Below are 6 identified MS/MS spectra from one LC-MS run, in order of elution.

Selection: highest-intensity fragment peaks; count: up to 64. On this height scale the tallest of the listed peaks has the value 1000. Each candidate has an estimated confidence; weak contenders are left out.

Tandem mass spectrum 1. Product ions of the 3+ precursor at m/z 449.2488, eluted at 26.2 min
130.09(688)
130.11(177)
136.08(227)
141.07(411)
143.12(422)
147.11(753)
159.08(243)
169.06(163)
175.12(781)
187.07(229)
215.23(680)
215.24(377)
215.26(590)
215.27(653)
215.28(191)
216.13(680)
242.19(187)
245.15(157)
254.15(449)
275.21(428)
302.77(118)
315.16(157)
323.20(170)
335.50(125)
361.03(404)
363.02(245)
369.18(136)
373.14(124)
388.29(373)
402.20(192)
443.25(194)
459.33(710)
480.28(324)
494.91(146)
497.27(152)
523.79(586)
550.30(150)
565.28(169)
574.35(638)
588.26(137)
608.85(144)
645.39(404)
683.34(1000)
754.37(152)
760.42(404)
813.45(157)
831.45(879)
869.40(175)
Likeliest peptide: EGISKADADALKK
Confidence in the match: 99%
Theoretical neutral mass: 1344.7249 Da | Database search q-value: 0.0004 | Observed mass: 1344.725 Da
Annotated peaks:
130.09(688) y1-NH3+
130.11(177) ?
136.08(227) ?
141.07(411) ?
143.12(422) ?
147.11(753) y1+
159.08(243) a2+
169.06(163) b2-H2O+
175.12(781) ?
187.07(229) b2+
215.23(680) ?
215.24(377) ?
215.26(590) ?
215.27(653) ?
215.28(191) ?
216.13(680) internal SK
242.19(187) internal LK
245.15(157) ?
254.15(449) ?
275.21(428) y2+
302.77(118) ?
315.16(157) internal KAD
323.20(170) y6++
335.50(125) ?
361.03(404) ?
363.02(245) ?
369.18(136) b4-H2O+
373.14(124) internal ADAD
388.29(373) y3+
402.20(192) internal SKAD
443.25(194) parent-H2O+++
459.33(710) y4+
480.28(324) y9++
494.91(146) ?
497.27(152) b5-H2O+
523.79(586) y10++
550.30(150) ?
565.28(169) ?
574.35(638) y5+
588.26(137) ?
608.85(144) y12++
645.39(404) y6+
683.34(1000) b7-H2O+
754.37(152) b8-H2O+
760.42(404) y7+
813.45(157) y8-H2O+
831.45(879) y8+
869.40(175) b9-H2O+

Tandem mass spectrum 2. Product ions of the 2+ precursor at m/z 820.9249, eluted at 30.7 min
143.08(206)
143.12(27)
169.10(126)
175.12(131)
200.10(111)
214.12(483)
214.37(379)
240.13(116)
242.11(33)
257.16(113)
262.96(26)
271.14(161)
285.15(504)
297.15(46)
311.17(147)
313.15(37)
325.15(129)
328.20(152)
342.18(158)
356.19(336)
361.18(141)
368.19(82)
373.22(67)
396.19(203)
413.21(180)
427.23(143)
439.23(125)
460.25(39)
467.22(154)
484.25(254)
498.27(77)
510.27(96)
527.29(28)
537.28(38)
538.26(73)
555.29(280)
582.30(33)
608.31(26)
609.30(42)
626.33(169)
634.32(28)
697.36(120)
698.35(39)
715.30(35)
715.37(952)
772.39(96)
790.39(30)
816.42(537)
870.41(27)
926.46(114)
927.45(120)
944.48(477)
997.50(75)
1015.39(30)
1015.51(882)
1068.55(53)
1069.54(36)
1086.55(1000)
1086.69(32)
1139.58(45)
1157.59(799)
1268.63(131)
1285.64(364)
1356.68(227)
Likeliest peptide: GNLAAGGRGVAQELDGR
Confidence in the match: 90%
Theoretical neutral mass: 1639.8390 Da | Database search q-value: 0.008 | Observed mass: 1639.835 Da
Annotated peaks:
143.08(206) ?
143.12(27) ?
169.10(126) ?
175.12(131) y1+
200.10(111) internal AAG
214.12(483) ?
214.37(379) ?
240.13(116) ?
242.11(33) ?
257.16(113) a3+
262.96(26) ?
271.14(161) ?
285.15(504) b3+
297.15(46) ?
311.17(147) ?
313.15(37) ?
325.15(129) ?
328.20(152) a4+
342.18(158) ?
356.19(336) b4+
361.18(141) ?
368.19(82) ?
373.22(67) ?
396.19(203) ?
413.21(180) ?
427.23(143) b5+
439.23(125) ?
460.25(39) y4+
467.22(154) b6-NH3+
484.25(254) b6+
498.27(77) ?
510.27(96) ?
527.29(28) ?
537.28(38) ?
538.26(73) ?
555.29(280) ?
582.30(33) b13-H2O++
608.31(26) ?
609.30(42) ?
626.33(169) ?
634.32(28) y13-H2O++
697.36(120) ?
698.35(39) ?
715.30(35) ?
715.37(952) ?
772.39(96) ?
790.39(30) ?
816.42(537) ?
870.41(27) ?
926.46(114) y9-H2O+
927.45(120) y9-NH3+
944.48(477) y9+
997.50(75) ?
1015.39(30) ?
1015.51(882) ?
1068.55(53) ?
1069.54(36) ?
1086.55(1000) ?
1086.69(32) ?
1139.58(45) y11-H2O+
1157.59(799) y11+
1268.63(131) y13-NH3+
1285.64(364) y13+
1356.68(227) y14+

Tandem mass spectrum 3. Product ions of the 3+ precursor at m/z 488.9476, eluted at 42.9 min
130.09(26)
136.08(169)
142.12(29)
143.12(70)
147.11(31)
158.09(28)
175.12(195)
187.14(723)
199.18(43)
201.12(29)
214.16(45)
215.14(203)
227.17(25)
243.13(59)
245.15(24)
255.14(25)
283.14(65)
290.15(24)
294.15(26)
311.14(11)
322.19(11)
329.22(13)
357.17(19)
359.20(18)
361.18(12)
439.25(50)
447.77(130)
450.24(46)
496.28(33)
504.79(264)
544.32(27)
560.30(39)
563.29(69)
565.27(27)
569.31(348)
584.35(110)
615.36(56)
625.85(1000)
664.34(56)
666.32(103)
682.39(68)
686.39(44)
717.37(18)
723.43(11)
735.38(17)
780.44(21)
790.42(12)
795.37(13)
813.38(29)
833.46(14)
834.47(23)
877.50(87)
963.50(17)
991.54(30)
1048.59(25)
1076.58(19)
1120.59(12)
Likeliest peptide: TLLENPGRPAQLR
Confidence in the match: 99%
Theoretical neutral mass: 1463.8209 Da | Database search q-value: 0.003 | Observed mass: 1463.821 Da
Annotated peaks:
130.09(26) ?
136.08(169) ?
142.12(29) ?
143.12(70) ?
147.11(31) ?
158.09(28) y1-NH3+
175.12(195) y1+
187.14(723) a2+
199.18(43) internal LL-CO
201.12(29) ?
214.16(45) ?
215.14(203) b2+
227.17(25) internal LL
243.13(59) internal LE
245.15(24) ?
255.14(25) ?
283.14(65) ?
290.15(24) ?
294.15(26) ?
311.14(11) ?
322.19(11) ?
329.22(13) ?
357.17(19) internal LEN
359.20(18) ?
361.18(12) ?
439.25(50) b4-H2O+
447.77(130) y8++
450.24(46) ?
496.28(33) y9-NH3++
504.79(264) y9++
544.32(27) ?
560.30(39) y10-H2O++
563.29(69) ?
565.27(27) ?
569.31(348) y10++
584.35(110) y5+
615.36(56) ?
625.85(1000) y11++
664.34(56) ?
666.32(103) ?
682.39(68) y12++
686.39(44) ?
717.37(18) ?
723.43(11) y6-NH3+
735.38(17) ?
780.44(21) y7-NH3+
790.42(12) ?
795.37(13) ?
813.38(29) ?
833.46(14) ?
834.47(23) ?
877.50(87) y8-NH3+
963.50(17) ?
991.54(30) y9-NH3+
1048.59(25) ?
1076.58(19) ?
1120.59(12) y10-NH3+

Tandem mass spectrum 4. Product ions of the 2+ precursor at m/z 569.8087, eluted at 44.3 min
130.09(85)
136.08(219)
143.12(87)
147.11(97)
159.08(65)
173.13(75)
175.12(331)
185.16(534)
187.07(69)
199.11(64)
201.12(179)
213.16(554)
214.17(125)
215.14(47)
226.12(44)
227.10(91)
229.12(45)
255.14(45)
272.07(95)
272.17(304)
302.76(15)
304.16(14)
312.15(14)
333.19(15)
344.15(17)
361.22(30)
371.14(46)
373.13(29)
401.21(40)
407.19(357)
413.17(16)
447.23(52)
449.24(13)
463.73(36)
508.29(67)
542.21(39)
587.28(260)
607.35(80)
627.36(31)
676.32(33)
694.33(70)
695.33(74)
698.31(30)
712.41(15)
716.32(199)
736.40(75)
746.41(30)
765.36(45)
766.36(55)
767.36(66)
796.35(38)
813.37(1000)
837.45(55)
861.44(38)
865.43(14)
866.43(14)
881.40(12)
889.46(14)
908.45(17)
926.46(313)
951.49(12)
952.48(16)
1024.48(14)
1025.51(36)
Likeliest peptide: IVLPEGEEPR
Confidence in the match: 99%
Theoretical neutral mass: 1137.6030 Da | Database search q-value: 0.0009 | Observed mass: 1137.603 Da
Annotated peaks:
130.09(85) ?
136.08(219) ?
143.12(87) ?
147.11(97) ?
159.08(65) internal EG-CO
173.13(75) ?
175.12(331) y1+
185.16(534) a2+
187.07(69) internal EG
199.11(64) internal PE-CO
201.12(179) ?
213.16(554) b2+
214.17(125) ?
215.14(47) ?
226.12(44) ?
227.10(91) internal PE
229.12(45) ?
255.14(45) y2-NH3+
272.07(95) ?
272.17(304) y2+
302.76(15) ?
304.16(14) ?
312.15(14) ?
333.19(15) ?
344.15(17) ?
361.22(30) ?
371.14(46) ?
373.13(29) ?
401.21(40) y3+
407.19(357) y7++
413.17(16) internal PEGE
447.23(52) ?
449.24(13) ?
463.73(36) y8++
508.29(67) ?
542.21(39) internal PEGEE
587.28(260) y5+
607.35(80) ?
627.36(31) ?
676.32(33) ?
694.33(70) ?
695.33(74) ?
698.31(30) y6-H2O+
712.41(15) ?
716.32(199) y6+
736.40(75) ?
746.41(30) ?
765.36(45) ?
766.36(55) ?
767.36(66) ?
796.35(38) y7-NH3+
813.37(1000) y7+
837.45(55) ?
861.44(38) ?
865.43(14) ?
866.43(14) ?
881.40(12) ?
889.46(14) ?
908.45(17) y8-H2O+
926.46(313) y8+
951.49(12) ?
952.48(16) ?
1024.48(14) ?
1025.51(36) y9+

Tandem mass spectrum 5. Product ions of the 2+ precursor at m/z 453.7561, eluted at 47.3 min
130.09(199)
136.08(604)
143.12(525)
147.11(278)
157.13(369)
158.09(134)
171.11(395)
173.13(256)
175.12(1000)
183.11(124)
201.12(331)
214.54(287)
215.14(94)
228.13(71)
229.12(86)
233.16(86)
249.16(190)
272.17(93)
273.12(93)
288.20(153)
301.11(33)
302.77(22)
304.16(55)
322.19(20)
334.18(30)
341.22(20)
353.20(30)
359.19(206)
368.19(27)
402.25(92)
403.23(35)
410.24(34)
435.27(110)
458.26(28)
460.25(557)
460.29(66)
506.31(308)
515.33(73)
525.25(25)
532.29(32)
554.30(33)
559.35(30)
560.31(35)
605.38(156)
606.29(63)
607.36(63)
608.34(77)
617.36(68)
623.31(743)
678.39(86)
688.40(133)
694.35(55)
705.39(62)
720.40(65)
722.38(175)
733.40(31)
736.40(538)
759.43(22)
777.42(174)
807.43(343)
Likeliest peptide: VALYGIDR
Confidence in the match: 99%
Theoretical neutral mass: 905.4971 Da | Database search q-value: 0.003 | Observed mass: 905.498 Da
Annotated peaks:
130.09(199) ?
136.08(604) immonium Y
143.12(525) a2+
147.11(278) ?
157.13(369) ?
158.09(134) y1-NH3+
171.11(395) b2+
173.13(256) ?
175.12(1000) y1+
183.11(124) ?
201.12(331) internal ID-CO
214.54(287) ?
215.14(94) ?
228.13(71) ?
229.12(86) internal ID
233.16(86) ?
249.16(190) ?
272.17(93) ?
273.12(93) y2-NH3+
288.20(153) ?
301.11(33) ?
302.77(22) ?
304.16(55) ?
322.19(20) ?
334.18(30) internal LYG
341.22(20) ?
353.20(30) ?
359.19(206) ?
368.19(27) ?
402.25(92) ?
403.23(35) y3+
410.24(34) ?
435.27(110) ?
458.26(28) ?
460.25(557) y4+
460.29(66) ?
506.31(308) ?
515.33(73) ?
525.25(25) ?
532.29(32) ?
554.30(33) ?
559.35(30) ?
560.31(35) ?
605.38(156) ?
606.29(63) y5-NH3+
607.36(63) ?
608.34(77) ?
617.36(68) b6+
623.31(743) y5+
678.39(86) ?
688.40(133) ?
694.35(55) ?
705.39(62) ?
720.40(65) ?
722.38(175) ?
733.40(31) ?
736.40(538) y6+
759.43(22) ?
777.42(174) ?
807.43(343) y7+

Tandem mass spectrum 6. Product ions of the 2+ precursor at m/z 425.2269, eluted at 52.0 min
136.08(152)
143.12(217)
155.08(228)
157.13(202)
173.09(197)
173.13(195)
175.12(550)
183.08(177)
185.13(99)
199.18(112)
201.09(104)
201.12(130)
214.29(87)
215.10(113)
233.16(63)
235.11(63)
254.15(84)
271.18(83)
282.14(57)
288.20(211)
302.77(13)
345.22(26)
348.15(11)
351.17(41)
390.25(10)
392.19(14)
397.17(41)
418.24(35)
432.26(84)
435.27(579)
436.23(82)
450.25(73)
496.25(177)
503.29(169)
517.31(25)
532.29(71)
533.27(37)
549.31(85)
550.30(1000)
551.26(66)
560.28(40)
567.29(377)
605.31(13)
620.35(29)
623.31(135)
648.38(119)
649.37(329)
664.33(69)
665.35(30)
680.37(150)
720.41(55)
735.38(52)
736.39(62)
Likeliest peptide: EAVDFLR
Confidence in the match: 98%
Theoretical neutral mass: 848.4392 Da | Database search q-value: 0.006 | Observed mass: 848.439 Da
Annotated peaks:
136.08(152) ?
143.12(217) ?
155.08(228) ?
157.13(202) ?
173.09(197) a2+
173.13(195) ?
175.12(550) y1+
183.08(177) b2-H2O+
185.13(99) ?
199.18(112) ?
201.09(104) b2+
201.12(130) ?
214.29(87) ?
215.10(113) internal VD
233.16(63) ?
235.11(63) ?
254.15(84) ?
271.18(83) y2-NH3+
282.14(57) b3-H2O+
288.20(211) y2+
302.77(13) ?
345.22(26) ?
348.15(11) ?
351.17(41) ?
390.25(10) ?
392.19(14) ?
397.17(41) b4-H2O+
418.24(35) y3-NH3+
432.26(84) ?
435.27(579) y3+
436.23(82) ?
450.25(73) ?
496.25(177) ?
503.29(169) ?
517.31(25) ?
532.29(71) y4-H2O+
533.27(37) y4-NH3+
549.31(85) ?
550.30(1000) y4+
551.26(66) ?
560.28(40) ?
567.29(377) ?
605.31(13) ?
620.35(29) ?
623.31(135) ?
648.38(119) ?
649.37(329) y5+
664.33(69) ?
665.35(30) ?
680.37(150) ?
720.41(55) y6+
735.38(52) ?
736.39(62) ?

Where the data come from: Digestion protease: trypsin. Acquisition instrument: Q Exactive.